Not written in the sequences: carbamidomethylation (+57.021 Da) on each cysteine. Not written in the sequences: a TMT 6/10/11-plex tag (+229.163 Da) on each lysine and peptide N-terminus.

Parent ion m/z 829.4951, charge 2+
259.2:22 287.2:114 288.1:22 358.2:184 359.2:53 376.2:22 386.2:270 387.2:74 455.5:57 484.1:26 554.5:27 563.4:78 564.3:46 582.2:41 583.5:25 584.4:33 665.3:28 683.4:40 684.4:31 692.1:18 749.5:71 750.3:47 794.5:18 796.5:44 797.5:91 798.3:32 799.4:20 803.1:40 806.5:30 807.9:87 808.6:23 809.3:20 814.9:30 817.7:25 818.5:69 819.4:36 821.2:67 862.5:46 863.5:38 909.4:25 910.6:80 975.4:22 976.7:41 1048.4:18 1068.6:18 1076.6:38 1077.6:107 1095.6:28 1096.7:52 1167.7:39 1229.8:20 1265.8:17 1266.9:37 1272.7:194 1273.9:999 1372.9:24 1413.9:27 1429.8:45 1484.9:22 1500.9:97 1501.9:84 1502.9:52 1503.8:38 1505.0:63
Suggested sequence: GVPVTLIGEAVFAR
Estimated confidence: 0.99
Calculated mass: 1656.9766 Da | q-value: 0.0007 | From protein: 6-phosphogluconate dehydrogenase, decarboxylating (PGD, P52209) | Location: 275-288 | Species: Homo sapiens | Precursor neutral mass: 1656.976 Da | Order not shown by the fragments: P3-V4, G8-E9, A10-V11, F12-R14
Assigned peaks:
- 259.2: a1
- 287.2: b1
- 358.2: a2
- 376.2: y3-NH3
- 386.2: b2
- 387.2: b2 M+1
- 554.5: a4
- 563.4: y5
- 683.4: b5
- 749.5: y7
- 796.5: b6
- 862.5: y8
- 1076.6: y10
- 1077.6: b9-H2O
- 1095.6: b9
- 1265.8: b11
- 1272.7: y12

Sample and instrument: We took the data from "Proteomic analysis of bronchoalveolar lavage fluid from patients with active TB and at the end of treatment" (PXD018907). Origin (species): Homo sapiens. Experimental condition: material: bronchoalveolar lavage fluid supernatant; mixed groups: active TB pretreatment and end of treatment in one TMT set; extract: albumin and IgG depleted, C18 StageTip fractionated peptides; fraction: fraction 8. Digestion of the proteins employed trypsin. Spectra were acquired by CID fragmentation; the instrument was Orbitrap Fusion Lumos. MS2 resolution: low (0.5 m/z tolerance).